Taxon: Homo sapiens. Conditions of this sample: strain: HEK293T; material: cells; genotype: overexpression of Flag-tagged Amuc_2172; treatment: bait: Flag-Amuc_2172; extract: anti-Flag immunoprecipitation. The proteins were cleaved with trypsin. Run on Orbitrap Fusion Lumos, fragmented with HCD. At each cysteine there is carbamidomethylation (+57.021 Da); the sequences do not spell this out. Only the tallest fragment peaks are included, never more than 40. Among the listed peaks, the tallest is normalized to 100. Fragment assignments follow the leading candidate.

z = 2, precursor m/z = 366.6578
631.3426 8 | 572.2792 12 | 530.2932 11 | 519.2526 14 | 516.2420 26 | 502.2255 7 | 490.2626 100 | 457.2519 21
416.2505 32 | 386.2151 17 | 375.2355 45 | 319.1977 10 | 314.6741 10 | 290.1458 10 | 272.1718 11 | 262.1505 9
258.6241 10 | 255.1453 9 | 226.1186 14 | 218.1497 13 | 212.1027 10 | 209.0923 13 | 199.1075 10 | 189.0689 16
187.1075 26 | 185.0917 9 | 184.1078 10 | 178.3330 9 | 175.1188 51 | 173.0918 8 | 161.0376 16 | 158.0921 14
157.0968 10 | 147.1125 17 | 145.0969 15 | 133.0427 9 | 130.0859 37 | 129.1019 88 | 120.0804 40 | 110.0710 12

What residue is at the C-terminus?
Arginine (R)

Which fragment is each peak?
175.1188 [y1 +R], 272.1718 [y2 +P], 386.2151 [y4 +GG], 457.2519 [y5 +A], 572.2792 [y6 +D], 158.0921 [y1-NH3], 255.1453 [y2-NH3], 133.0427 [a1]

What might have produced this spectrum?
CDAGGPR
Assignment confidence: very strong
Close rivals: n/a

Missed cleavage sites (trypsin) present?
Count: 0.

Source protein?
THUMP domain-containing protein 1 (THUMPD1, Q9NXG2), residues 31 to 37.

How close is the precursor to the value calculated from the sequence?
The error is -1.4 ppm, given a calculated m/z of 366.6583.

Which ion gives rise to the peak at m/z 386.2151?
m/z 386.2151 is assigned as y4, that is, the last 4 residues (GGPR), charge 1+.